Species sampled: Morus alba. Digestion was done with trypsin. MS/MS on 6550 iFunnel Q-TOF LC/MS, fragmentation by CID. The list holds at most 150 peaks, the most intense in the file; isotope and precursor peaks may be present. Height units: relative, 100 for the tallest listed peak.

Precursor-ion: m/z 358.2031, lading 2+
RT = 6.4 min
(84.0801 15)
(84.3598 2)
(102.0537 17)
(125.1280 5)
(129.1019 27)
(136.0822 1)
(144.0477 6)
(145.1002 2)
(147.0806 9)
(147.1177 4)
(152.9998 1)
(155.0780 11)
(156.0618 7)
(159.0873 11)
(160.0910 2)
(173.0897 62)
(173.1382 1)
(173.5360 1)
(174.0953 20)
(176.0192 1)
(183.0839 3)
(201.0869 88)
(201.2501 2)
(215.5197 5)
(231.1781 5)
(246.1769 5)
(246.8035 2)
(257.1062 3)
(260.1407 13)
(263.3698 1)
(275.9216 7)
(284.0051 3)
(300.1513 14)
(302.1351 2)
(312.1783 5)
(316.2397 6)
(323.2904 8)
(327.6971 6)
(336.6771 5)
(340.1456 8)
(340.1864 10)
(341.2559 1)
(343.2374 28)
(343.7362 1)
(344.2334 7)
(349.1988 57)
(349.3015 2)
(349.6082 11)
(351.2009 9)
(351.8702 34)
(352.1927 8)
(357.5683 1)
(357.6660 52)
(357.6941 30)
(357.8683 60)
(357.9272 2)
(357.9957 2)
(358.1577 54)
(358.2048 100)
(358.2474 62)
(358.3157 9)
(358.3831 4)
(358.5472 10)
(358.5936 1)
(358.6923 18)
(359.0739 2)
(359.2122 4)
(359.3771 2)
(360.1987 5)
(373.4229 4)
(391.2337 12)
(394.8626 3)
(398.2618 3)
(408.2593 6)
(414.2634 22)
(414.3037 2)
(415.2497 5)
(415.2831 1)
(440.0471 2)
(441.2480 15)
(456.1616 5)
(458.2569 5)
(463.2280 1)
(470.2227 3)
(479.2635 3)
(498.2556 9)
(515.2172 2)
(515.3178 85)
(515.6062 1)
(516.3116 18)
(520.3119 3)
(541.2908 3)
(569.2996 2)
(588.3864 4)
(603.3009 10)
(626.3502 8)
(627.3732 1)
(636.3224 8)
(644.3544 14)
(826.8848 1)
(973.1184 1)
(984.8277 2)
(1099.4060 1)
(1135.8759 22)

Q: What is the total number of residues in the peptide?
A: It contains 7 residues.

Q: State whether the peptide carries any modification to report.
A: No.

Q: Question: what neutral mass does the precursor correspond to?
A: The neutral mass is 714.392 Da, from (m/z − 1.00728) × 2.

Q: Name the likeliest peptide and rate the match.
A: AETAPVK
Probability: 99%
Other contenders: none

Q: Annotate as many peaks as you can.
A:
- immonium K-NH3, 84.0801
- immonium E, 102.0537
- y1-H2O, 129.1019
- a2, 173.0897
- a2 M+1, 174.0953
- b2, 201.0869
- y2, 246.1769
- b3, 302.1351
- y3, 343.2374
- prec-H2O^2+, 349.1988
- prec^2+, 358.2048
- y4, 414.2634
- b5, 470.2227
- y5, 515.3178
- b6, 569.2996
- y6-H2O, 626.3502
- y6, 644.3544

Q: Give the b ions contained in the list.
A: b2, b3, b5 and b6.

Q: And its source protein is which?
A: Uncharacterized protein (L484_023706, W9R124, Morus notabilis), residues 206 to 212 (other genes whose proteins hold it: 1).

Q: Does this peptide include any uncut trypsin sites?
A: No missed cleavages.

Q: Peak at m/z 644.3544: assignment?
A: Peak m/z 644.3544 -> y6: the last 6 residues (ETAPVK), charge 1+.